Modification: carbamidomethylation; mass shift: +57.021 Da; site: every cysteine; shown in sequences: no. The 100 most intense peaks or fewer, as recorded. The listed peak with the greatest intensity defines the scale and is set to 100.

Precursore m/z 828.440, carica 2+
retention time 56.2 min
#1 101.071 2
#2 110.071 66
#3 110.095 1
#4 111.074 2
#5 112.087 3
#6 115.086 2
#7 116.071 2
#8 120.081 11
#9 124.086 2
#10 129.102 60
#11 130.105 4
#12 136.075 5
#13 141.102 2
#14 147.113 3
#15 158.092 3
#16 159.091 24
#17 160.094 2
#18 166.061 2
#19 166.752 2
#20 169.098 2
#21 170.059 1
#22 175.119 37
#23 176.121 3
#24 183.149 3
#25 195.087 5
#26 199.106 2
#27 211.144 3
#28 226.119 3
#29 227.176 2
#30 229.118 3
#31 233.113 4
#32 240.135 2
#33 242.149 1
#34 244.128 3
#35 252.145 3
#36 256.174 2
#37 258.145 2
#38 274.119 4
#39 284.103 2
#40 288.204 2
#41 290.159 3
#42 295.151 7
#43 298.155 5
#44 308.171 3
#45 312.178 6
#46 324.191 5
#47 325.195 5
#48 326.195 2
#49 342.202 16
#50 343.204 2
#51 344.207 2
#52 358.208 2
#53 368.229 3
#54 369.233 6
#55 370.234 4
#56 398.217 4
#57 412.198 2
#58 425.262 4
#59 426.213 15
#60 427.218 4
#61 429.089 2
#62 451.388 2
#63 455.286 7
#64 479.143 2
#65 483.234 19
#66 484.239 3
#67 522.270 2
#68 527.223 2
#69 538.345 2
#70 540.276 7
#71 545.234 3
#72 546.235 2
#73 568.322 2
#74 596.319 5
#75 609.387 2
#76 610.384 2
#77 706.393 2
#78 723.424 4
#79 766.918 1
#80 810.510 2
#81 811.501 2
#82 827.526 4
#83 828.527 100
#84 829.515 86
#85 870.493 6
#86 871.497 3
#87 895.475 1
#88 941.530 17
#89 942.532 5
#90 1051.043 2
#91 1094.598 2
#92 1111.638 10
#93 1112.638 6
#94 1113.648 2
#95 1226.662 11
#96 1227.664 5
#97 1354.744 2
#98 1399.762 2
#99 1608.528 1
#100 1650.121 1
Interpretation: SWRDGLAFNALIHR - 90%
Modified residues: none; Monoisotopic mass: 1654.8692 Da; Bonds covered: 11 of 13; From protein: Spectrin beta chain, non-erythrocytic 4 (SPTBN4, Q9H254); Species: Homo sapiens
Peak annotations:
175.119: y1
312.178: y2
425.262: y3
538.345: y4
609.387: y5
723.424: y6
870.493: y7
941.530: y8
1111.638: y10
1226.662: y11
274.119: b2
158.092: y1-NH3
295.151: y2-NH3
706.393: y6-NH3
227.176: int LI
242.149: int GLA
110.071: immonium H
112.087: immonium R-NH3
120.081: immonium F
159.091: immonium W
111.074: immonium H M+1
160.094: immonium W M+1
176.121: y1 M+1
871.497: y7 M+1
942.532: y8 M+1
1112.638: y10 M+1
1113.648: y10 M+2
1227.664: y11 M+1

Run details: Sample source (organism): Homo sapiens. Sample conditions: clinical group: histologically normal; time: adult; material: natural killer cells; extract: basic reversed-phase peptide fractionation; method: basic reversed-phase fractionation, LTQ Orbitrap Velos; fraction: 09. Fragmented using HCD.